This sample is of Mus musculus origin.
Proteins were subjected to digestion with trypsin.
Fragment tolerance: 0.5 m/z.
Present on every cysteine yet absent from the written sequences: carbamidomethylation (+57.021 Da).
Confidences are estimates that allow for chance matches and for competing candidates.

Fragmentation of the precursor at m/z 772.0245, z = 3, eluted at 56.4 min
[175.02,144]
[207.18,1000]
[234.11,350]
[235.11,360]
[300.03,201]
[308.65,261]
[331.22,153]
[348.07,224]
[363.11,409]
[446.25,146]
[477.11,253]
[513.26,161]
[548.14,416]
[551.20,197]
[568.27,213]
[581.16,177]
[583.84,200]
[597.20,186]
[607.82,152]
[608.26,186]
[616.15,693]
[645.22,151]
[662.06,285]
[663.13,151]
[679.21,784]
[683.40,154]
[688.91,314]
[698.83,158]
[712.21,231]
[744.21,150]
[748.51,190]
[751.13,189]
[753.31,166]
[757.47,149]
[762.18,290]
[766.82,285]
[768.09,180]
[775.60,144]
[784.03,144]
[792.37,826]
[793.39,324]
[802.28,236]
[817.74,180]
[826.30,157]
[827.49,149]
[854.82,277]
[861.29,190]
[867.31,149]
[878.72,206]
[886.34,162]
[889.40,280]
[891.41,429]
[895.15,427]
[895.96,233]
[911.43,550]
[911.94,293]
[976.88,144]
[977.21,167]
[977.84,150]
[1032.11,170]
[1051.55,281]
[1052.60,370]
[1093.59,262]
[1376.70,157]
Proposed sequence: SFQYHSKEQQCVIMAENSK
How sure: 99%
Other possibilities: -
Mods: only the fixed ones; Chemical formula: C98H152N28O33S2; Calculated mass: 2313.0518 Da; Precursor mass error: -0.1 ppm; Share of listed intensity explained: 46%; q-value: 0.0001; Protein's organism: Mus musculus; Residues the ladder does not order: S1-F2, S6-Q9, S18-K19
Peak labels: 207.18 -> a2, 234.11 -> y2, 235.11 -> b2, 348.07 -> y3, 363.11 -> b3, 446.25 -> y8^2, 477.11 -> y4, 548.14 -> y5, 568.27 -> b9^2, 597.20 -> y15^3, 645.22 -> b5-H2O or y11-H2O^2, 679.21 -> y6, 712.21 -> b11^2, 762.18 -> b12^2, 792.37 -> y7, 793.39 -> y7 13C, 826.30 -> y14^2, 861.29 -> b7-NH3, 891.41 -> y8, 895.15 -> y15^2, 976.88 -> y16^2, 1051.55 -> y9